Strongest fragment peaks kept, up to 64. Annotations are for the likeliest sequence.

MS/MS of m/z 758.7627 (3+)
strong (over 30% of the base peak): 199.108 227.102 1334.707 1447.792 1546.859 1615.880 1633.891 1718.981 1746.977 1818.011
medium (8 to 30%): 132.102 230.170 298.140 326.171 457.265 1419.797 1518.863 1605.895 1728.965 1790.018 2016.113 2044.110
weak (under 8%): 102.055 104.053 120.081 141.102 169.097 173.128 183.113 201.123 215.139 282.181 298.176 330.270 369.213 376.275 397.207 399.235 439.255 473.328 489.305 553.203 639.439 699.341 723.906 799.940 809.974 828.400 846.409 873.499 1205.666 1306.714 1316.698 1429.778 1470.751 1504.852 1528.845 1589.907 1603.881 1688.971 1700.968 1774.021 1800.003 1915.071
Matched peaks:
132.10  y1+
457.27  y4+
399.24  b3+
699.34  b6+
846.41  b7+
1334.71  b9+
1447.79  b10+
1546.86  b11+
1633.89  b12+
1746.98  b13+
1818.01  b14+
1915.07  b15+
2044.11  b16+
439.26  y4-H2O+
828.40  b7-H2O+
1316.70  b9-H2O+
1429.78  b10-H2O+
1528.85  b11-H2O+
1615.88  b12-H2O+
1728.97  b13-H2O+
1800.00  b14-H2O+
102.06  a1+
215.14  a2+
1306.71  a9+
1419.80  a10+
1518.86  a11+
1605.90  a12+
1718.98  a13+
1790.02  a14+
2016.11  a16+
141.10  int(AP-CO)
169.10  int(AP)
173.13  int(SL-CO)
183.11  int(SL-H2O)
199.11  int(PE-CO)
201.12  int(SL)
227.10  int(PE)
282.18  int(LAP)
298.14  int(APE)
326.17  int(PEV)
369.21  int(SLAP)
397.21  int(APEV)
489.31  int(MK[+229.1629])
104.05  immonium M
120.08  immonium F
230.17  intact tag
Peptide call: ELREGNFMK[+229.1629]IVSLAPEVL 98%
Mods: a TMT 6/10/11-plex tag on K9; Chemical formula: C100[13C]4H173N24[15N]O29S; Precursor mass error: +0.3 ppm; Cleavages seen: 12 of 17; Measured neutral mass: 2273.266 Da

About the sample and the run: organism=Staphylococcus aureus. Sample conditions: tmt mix: ticagrelor doses and temperatures (2D thermal proteome profiling). Peptides were produced with trypsin as the protease. Mass spectrometer used: Q Exactive.